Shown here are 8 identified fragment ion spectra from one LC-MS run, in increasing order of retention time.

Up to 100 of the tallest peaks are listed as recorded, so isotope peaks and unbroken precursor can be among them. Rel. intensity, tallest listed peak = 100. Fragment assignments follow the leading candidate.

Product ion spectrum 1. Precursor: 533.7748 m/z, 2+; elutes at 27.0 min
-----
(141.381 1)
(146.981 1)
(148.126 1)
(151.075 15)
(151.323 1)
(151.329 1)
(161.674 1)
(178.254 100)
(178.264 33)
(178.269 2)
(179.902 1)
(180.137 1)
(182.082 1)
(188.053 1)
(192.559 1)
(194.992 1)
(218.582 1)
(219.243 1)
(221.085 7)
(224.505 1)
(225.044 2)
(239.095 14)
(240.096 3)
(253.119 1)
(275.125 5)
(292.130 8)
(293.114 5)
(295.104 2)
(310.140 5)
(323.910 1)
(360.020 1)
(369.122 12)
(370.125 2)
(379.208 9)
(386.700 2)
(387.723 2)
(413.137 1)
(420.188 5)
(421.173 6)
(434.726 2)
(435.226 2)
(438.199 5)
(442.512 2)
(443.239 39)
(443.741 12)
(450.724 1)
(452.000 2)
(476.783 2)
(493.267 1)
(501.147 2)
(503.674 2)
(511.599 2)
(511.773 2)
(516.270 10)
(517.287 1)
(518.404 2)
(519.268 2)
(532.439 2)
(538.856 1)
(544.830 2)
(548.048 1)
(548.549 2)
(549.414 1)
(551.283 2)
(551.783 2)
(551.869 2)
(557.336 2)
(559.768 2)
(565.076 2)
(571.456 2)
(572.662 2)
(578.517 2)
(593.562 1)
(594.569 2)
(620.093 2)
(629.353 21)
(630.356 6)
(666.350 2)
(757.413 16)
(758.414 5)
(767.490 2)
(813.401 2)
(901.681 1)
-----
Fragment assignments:
y1 182.08
y2 310.14
y3 438.20
y4 551.28
b2 275.13
b4 516.27
b5 629.35
b6 757.41
b6^2 379.21
b7^2 443.24
y2-H2O 292.13
y2-NH3 293.11
y3-H2O 420.19
y3-NH3 421.17
b7-NH3^2 434.73
b7^2 13C 443.74
b5 13C 630.36
b6 13C 758.41
Best match: HHQIIQQY, probability 98%
Modifications: none | Source protein: Nuclear cap-binding protein subunit 1 (NCBP1, Q09161) | Precursor neutral mass: 1065.535 Da

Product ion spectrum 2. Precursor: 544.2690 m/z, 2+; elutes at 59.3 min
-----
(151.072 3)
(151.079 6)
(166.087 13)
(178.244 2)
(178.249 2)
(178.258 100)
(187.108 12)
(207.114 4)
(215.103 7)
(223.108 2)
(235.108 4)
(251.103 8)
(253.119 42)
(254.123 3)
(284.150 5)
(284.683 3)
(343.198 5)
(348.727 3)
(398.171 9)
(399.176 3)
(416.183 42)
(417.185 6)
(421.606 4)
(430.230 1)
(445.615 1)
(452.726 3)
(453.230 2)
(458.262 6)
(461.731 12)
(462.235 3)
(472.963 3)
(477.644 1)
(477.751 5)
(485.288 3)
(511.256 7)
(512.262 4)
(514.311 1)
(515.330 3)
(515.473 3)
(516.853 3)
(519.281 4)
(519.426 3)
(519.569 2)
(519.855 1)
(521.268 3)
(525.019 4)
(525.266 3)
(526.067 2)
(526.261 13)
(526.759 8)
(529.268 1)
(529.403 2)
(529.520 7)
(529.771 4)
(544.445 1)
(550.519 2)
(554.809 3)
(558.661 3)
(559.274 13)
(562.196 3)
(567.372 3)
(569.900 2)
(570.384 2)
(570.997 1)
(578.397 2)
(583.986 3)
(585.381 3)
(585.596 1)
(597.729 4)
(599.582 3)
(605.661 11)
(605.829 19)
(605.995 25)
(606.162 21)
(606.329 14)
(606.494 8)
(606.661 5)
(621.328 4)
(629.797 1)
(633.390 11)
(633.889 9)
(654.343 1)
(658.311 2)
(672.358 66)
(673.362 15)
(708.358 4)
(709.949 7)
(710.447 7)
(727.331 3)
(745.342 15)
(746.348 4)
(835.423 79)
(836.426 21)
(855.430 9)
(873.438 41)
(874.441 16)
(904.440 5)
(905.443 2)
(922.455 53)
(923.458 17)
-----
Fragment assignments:
y1 166.09
y2 253.12
y3 416.18
y4 529.27
y5 658.31
y6 745.34
y7 873.44
b2 215.10
b3 343.20
b4 430.23
b5 559.27
b6 672.36
b7 835.42
b8 922.46
b8^2 461.73
y2-H2O 235.11
y3-H2O 398.17
y4-H2O 511.26
y6-H2O 727.33
y7-H2O 855.43
y8-H2O^2 477.75
b6-H2O 654.34
b8-H2O 904.44
b8-H2O^2 452.73
a2 187.11
int(YS-CO) 223.11
int(YS) 251.10
int(KSEI) 458.26
y2 13C 254.12
y3-H2O 13C 399.18
y3 13C 417.19
b8-H2O^2 13C 453.23
b8^2 13C 462.24
y4-H2O 13C 512.26
b6 13C 673.36
y6 13C 746.35
b7 13C 836.43
y7 13C 874.44
b8-H2O 13C 905.44
b8 13C 923.46
Best match: DVKSEIYSF, probability 99%
Modifications: none | Source protein: Mixed lineage kinase domain-like protein (MLKL, Q8NB16) | Precursor neutral mass: 1086.523 Da

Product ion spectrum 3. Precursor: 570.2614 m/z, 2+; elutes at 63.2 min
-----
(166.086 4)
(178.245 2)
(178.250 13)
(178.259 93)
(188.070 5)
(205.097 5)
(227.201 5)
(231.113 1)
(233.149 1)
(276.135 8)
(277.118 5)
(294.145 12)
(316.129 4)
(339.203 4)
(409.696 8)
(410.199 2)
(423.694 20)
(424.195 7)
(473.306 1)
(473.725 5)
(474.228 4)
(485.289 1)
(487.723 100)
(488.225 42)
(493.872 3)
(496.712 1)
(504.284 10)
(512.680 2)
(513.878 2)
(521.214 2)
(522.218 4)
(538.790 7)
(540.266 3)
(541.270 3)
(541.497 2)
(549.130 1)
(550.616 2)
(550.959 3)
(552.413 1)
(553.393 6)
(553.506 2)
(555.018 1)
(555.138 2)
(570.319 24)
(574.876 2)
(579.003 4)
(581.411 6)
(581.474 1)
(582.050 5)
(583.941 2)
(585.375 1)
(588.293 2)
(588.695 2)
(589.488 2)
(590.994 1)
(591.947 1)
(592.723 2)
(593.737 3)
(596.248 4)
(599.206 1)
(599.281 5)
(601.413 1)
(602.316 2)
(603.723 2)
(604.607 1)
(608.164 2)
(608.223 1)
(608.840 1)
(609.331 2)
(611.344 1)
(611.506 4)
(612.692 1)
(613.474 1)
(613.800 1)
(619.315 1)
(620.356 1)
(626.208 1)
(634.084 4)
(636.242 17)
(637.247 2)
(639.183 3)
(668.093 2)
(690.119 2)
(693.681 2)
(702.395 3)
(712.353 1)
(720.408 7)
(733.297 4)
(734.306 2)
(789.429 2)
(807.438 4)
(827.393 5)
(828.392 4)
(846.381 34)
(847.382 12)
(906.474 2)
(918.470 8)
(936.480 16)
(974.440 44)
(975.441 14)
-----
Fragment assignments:
y1 166.09
y2 294.15
y4 504.28
y5 619.32
b4 521.21
b5 636.24
b6 733.30
b7 846.38
b7^2 423.69
b8 974.44
b8^2 487.72
y2-H2O 276.14
y2-NH3 277.12
int(PLQ) 339.20
b7^2 13C 424.20
b8^2 13C 488.23
b5 13C 637.25
b6 13C 734.31
b7 13C 847.38
b8 13C 975.44
Best match: GHYYDPLQF, probability 99%
Modifications: none | Source protein: Protein CASC3 (CASC3, O15234) | Precursor neutral mass: 1138.508 Da

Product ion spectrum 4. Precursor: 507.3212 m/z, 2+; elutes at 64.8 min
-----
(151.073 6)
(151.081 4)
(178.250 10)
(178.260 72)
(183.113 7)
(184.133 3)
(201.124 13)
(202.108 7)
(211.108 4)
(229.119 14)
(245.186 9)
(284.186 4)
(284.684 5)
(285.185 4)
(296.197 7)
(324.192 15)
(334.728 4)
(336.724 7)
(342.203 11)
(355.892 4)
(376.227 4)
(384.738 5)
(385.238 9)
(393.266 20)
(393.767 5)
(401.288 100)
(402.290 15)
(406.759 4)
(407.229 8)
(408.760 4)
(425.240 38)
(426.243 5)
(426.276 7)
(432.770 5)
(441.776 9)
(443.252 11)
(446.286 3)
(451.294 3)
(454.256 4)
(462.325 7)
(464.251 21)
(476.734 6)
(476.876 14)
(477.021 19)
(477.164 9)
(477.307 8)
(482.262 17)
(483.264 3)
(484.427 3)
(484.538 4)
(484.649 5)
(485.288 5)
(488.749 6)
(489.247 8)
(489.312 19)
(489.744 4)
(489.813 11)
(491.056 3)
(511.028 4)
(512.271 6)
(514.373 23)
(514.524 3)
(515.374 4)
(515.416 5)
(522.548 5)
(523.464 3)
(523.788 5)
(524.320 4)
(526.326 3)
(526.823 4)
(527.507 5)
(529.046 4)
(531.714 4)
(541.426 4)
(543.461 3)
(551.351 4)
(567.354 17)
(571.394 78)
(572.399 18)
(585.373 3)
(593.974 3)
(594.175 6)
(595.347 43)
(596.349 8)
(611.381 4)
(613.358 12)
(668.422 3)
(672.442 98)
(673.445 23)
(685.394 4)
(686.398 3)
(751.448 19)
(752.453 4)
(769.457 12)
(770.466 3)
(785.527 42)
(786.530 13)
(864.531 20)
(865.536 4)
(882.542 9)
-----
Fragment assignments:
y2 245.19
y3 401.29
y4 514.37
y5 571.39
y6 672.44
y6^2 336.72
y7 785.53
y7^2 393.27
b2 229.12
b3 342.20
b4 443.25
b6 613.36
b7 769.46
b8 882.54
b8^2 441.78
b2-H2O 211.11
b3-H2O 324.19
b4-H2O 425.24
b5-H2O 482.26
b6-H2O 595.35
b7-H2O 751.45
b7-H2O^2 376.23
b8-H2O 864.53
b8-H2O^2 432.77
a2 201.12
y7^2 13C 393.77
y3 13C 402.29
b4-H2O 13C 426.24
b5-H2O 13C 483.26
y4 13C 515.37
y5 13C 572.40
b6-H2O 13C 596.35
y6 13C 673.45
b7-H2O 13C 752.45
b7 13C 770.47
y7 13C 786.53
b8-H2O 13C 865.54
Best match: EVITGIRII, probability 99%
Modifications: none | Source protein: ATP-binding cassette sub-family C member 4 (ABCC4, O15439) | Precursor neutral mass: 1012.628 Da

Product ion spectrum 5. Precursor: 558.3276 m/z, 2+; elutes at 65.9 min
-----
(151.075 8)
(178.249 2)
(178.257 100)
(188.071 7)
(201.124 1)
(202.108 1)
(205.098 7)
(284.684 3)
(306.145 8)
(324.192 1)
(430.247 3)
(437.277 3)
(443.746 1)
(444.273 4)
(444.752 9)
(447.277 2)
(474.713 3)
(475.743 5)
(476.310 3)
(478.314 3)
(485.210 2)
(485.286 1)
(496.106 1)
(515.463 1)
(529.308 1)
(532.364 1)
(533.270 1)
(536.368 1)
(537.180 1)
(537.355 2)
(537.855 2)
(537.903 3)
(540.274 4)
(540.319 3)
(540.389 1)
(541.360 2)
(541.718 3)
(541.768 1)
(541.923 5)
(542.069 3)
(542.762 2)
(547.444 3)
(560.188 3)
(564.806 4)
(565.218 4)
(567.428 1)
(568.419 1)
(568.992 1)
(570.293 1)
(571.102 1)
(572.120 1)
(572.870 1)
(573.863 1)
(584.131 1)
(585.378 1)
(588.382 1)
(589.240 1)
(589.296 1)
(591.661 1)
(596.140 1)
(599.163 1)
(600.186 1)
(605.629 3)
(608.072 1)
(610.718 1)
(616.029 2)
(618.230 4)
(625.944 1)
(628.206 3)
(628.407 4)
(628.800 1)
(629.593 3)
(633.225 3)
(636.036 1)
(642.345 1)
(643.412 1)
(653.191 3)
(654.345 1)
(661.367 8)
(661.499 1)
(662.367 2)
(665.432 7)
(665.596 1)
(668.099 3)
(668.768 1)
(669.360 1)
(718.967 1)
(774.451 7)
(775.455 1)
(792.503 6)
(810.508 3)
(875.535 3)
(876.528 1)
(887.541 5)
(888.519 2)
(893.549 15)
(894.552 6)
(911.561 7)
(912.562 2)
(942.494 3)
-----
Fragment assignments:
y1 205.10
y2 306.15
y4 533.27
y5 661.37
y6 774.45
y7 887.54
y7^2 444.27
b7 810.51
b8 911.56
y8-NH3^2 485.29
b3-H2O 324.19
b4-H2O 437.28
b7-H2O 792.50
b8-H2O 893.55
b8-H2O^2 447.28
a2 201.12
y5 13C 662.37
y6 13C 775.46
b8-H2O 13C 894.55
b8 13C 912.56
Best match: EVILKNITW, probability 99%
Modifications: none | Source protein: Dymeclin (DYM, Q7RTS9) | Precursor neutral mass: 1114.641 Da

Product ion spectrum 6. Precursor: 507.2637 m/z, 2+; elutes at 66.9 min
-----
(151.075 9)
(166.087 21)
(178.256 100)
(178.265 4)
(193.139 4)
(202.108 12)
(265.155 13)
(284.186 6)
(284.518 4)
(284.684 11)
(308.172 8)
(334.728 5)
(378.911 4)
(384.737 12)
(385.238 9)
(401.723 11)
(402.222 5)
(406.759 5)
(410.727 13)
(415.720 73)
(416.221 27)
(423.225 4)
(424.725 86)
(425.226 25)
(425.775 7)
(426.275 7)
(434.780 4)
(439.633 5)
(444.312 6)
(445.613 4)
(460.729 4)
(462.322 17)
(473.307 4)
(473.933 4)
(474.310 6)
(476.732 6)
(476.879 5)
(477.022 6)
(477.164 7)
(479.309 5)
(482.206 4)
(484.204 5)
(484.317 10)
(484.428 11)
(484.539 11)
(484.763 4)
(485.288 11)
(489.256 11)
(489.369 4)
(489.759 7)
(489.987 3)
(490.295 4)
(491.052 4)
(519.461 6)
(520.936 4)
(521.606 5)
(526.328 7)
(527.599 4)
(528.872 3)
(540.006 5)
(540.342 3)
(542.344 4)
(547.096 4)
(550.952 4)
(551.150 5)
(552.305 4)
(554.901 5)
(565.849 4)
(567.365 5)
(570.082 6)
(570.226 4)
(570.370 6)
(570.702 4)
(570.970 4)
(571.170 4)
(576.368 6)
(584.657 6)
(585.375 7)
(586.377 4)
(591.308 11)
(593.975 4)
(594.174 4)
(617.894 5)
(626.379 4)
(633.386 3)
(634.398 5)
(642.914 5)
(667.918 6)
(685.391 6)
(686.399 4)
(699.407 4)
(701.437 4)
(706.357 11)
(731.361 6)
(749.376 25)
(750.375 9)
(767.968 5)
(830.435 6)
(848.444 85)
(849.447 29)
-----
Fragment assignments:
y1 166.09
y2 265.16
y4 423.23
y6 706.36
b3 308.17
b5 591.31
b7 749.38
b8 848.44
b8^2 424.73
b7-H2O 731.36
b8-H2O 830.44
b8-H2O^2 415.72
b8-H2O^2 13C 416.22
b8^2 13C 425.23
b7 13C 750.38
b8 13C 849.45
Best match: GHIPWGTVF, probability 99%
Modifications: none | Source protein: Hairy/enhancer-of-split related with YRPW motif protein 1 (HEY1, Q9Y5J3) | Precursor neutral mass: 1012.513 Da

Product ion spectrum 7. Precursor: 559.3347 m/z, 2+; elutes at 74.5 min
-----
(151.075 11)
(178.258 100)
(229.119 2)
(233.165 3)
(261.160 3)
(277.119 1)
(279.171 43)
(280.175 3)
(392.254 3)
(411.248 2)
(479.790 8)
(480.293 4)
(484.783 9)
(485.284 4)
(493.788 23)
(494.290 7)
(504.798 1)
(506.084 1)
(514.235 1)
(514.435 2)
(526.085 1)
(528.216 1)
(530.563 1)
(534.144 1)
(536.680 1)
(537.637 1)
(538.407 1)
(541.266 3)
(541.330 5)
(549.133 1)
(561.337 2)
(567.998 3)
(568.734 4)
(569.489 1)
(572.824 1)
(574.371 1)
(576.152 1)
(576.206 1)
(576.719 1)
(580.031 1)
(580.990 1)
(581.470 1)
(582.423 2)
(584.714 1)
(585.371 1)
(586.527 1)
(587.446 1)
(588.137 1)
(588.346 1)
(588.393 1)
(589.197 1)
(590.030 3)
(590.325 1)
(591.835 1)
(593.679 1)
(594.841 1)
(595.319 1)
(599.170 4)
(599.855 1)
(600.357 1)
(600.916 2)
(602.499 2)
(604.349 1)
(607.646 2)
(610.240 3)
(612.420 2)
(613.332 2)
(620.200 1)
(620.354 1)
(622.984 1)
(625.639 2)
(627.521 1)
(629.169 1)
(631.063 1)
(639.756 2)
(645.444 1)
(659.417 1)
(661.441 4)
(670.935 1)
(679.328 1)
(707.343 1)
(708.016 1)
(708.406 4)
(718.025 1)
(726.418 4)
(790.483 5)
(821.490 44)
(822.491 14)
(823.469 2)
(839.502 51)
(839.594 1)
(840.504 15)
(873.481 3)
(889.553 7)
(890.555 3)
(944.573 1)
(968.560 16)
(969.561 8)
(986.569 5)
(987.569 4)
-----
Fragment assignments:
y2 279.17
y3 392.25
y5 661.44
y6 790.48
y7 889.55
b2 229.12
b5 613.33
b6 726.42
b7 839.50
b8 986.57
b8^2 493.79
y2-H2O 261.16
b5-H2O 595.32
b6-H2O 708.41
b7-H2O 821.49
b7-H2O^2 411.25
b8-H2O 968.56
b8-H2O^2 484.78
y2 13C 280.18
b8-H2O^2 13C 485.28
b8^2 13C 494.29
b7-H2O 13C 822.49
b7 13C 840.50
y7 13C 890.56
b8-H2O 13C 969.56
b8 13C 987.57
Best match: EVVERILFI, probability 99%
Modifications: none | Source protein: TBC1 domain family member 13 (TBC1D13, Q9NVG8) | Precursor neutral mass: 1116.655 Da

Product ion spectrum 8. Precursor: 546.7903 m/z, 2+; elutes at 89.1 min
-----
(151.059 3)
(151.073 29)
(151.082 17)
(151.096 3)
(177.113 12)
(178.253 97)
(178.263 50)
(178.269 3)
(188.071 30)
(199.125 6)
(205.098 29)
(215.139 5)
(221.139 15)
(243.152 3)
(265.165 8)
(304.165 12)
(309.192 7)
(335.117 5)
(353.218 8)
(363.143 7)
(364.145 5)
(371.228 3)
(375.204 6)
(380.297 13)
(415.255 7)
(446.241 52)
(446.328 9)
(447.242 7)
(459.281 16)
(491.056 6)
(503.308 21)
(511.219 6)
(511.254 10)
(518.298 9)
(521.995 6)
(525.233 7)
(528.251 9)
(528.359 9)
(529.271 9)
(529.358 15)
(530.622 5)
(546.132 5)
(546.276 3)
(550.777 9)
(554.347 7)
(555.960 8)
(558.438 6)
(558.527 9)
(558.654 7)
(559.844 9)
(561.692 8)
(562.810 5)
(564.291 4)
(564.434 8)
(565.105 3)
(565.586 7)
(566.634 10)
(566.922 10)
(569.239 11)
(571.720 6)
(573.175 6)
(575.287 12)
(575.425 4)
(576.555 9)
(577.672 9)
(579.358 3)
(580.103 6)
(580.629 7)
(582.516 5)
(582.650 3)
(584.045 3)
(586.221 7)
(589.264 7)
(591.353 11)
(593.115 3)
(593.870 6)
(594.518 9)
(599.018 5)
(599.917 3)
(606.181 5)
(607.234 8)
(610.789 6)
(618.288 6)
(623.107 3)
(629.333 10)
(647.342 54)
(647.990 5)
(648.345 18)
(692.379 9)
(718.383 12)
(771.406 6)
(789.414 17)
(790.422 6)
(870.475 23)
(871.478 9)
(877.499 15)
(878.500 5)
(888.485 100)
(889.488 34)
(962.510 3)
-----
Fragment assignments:
y1 205.10
y2 304.17
y3 375.20
y4 446.24
y6 692.38
b6 647.34
b7 718.38
b8 789.41
b9 888.49
b6-H2O 629.33
b8-H2O 771.41
b9-H2O 870.48
y4 13C 447.24
b6 13C 648.35
b8 13C 790.42
b9-H2O 13C 871.48
b9 13C 889.49
Best match: TVAEFVAAVW, probability 99%
Modifications: none | Source protein: Diphosphomevalonate decarboxylase (MVD, P53602) | Precursor neutral mass: 1091.566 Da

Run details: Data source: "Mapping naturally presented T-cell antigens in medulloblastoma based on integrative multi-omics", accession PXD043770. The sample originates from Homo sapiens. Immunopeptidomics atlas of medulloblastoma: HLA class I and class II peptides were immunoprecipitated from tumors of patients and sequenced by LC-MS/MS to find tumor-associated antigens, compared against a benign immunopeptidome database and integrated with transcriptomic and epigenetic data. Each tumor gives HLA class I and, for some, class II eluates, often with repeated injections. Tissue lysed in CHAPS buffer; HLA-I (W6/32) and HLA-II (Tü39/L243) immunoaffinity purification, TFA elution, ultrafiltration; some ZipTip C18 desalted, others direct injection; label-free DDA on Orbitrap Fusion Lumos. Sample details: material: brain tumor tissue; clinical group: medulloblastoma; extract: HLA class I immunoprecipitation (W6/32). There was no protease digestion in this experiment. Instrument: Orbitrap Fusion Lumos, CID.